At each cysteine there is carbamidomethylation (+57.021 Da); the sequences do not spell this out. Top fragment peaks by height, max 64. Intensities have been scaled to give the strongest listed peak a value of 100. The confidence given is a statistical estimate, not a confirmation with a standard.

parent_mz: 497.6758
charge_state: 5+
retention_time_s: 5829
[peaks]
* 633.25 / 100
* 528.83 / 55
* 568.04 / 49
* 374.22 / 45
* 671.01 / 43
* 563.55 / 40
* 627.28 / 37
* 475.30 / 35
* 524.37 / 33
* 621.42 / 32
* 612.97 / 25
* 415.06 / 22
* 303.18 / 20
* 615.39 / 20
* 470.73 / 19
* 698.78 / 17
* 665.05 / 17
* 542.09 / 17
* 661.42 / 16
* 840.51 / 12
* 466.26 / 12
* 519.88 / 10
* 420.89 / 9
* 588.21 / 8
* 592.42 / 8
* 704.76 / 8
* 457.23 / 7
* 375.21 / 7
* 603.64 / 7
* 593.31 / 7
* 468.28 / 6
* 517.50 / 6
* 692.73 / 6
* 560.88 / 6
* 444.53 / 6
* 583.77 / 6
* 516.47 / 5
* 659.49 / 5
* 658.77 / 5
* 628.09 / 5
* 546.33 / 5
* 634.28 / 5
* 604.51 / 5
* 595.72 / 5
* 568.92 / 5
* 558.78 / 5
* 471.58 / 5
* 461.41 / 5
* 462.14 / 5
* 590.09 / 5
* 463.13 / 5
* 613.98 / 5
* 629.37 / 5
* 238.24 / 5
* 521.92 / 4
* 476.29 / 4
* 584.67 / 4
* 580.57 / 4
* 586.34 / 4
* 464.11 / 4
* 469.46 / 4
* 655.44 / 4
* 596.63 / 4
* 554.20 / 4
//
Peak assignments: 303.18 y3; 374.22 y4; 475.30 y5; 588.21 y6; 420.89 y12 3+; 612.97 b11 2+; 633.25 b17 3+; 671.01 b18 3+; 457.23 y5-H2O; 840.51 a8; 375.21 y4 iso1; 476.29 y5 iso1
Call: DTSNLHTVKIDTKITTQITAGAR - probable, 90%
PTMs: none | Elemental formula: C105H182N32O37 | Mass error: +3.3 ppm | Bond coverage: 5 of 22 | Precursor neutral mass: 2483.343 Da

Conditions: Species in the dataset: Mus musculus and Rattus norvegicus. Protease used: trypsin. The spectra were recorded with CID fragmentation. Fragment m/z values are accurate only to about 0.5.